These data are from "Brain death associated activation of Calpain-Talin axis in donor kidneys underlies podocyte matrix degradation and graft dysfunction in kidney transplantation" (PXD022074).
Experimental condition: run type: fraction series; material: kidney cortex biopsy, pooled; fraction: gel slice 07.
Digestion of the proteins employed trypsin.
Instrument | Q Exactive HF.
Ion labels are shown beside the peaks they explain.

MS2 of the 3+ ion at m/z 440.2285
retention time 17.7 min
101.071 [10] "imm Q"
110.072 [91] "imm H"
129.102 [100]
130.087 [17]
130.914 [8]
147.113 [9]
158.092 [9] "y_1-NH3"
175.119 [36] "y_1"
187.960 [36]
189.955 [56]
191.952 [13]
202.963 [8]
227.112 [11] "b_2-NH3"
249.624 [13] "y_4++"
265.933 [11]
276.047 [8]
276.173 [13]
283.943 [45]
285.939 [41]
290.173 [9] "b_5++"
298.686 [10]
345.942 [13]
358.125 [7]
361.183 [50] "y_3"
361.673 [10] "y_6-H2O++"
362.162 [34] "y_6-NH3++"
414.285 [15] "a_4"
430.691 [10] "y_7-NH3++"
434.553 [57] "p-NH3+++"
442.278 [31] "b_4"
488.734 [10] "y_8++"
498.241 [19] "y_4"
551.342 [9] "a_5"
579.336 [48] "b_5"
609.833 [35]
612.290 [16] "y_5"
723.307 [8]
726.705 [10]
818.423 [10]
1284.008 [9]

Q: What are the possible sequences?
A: SRVVHQNHGER
Certainty: 0.99

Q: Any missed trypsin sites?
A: 1 skipped, after R2.

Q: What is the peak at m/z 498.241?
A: m/z 498.241 is labelled y_4, which refers to the last 4 residues (HGER), charge 1+.